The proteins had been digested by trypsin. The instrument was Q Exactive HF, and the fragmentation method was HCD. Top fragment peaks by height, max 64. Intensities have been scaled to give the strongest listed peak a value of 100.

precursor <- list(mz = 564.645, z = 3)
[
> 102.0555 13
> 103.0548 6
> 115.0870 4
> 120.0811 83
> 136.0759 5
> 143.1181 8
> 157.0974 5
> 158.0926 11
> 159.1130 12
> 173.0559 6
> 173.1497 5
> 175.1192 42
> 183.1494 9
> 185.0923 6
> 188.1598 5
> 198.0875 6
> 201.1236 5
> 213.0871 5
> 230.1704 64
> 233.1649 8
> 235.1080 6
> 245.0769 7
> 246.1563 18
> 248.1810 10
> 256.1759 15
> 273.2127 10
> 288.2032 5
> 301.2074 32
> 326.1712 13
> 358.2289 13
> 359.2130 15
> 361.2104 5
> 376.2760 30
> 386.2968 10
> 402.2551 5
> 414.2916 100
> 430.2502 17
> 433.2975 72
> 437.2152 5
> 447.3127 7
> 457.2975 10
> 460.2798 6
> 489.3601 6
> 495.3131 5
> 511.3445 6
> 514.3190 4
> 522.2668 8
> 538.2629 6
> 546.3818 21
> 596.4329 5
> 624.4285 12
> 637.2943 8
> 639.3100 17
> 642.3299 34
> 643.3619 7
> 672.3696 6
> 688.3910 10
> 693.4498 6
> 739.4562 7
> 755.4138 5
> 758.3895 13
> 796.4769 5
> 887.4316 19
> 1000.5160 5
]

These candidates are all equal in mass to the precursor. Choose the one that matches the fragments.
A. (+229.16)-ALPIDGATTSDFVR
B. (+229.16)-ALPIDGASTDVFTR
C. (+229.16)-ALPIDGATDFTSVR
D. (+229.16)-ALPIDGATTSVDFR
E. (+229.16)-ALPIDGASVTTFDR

(+229.16)-ALPIDGASVTTFDR, option E.

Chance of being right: 99%
Marked peaks: immonium F 120.0811; y1-NH3 158.0926; y1 175.1192; cleaved tag 230.1704; a1 273.2127; b1 301.2074; PID internal 326.1712; a2 386.2968; b2 414.2916; y3 437.2152; b3 511.3445; y4 538.2629; a4 596.4329; b4 624.4285; y5 639.3100; b5 739.4562; b6 796.4769
Likely co-fragmented peptide: (+229.16)-QVGEDELFLGK(+229.16) (3+), giving y1 376.2760; y2 433.2975; b2 457.2975; b3 514.3190; y3 546.3818; b4 643.3619; y4 693.4498; b5 758.3895; b6 887.4316; b7 1000.5160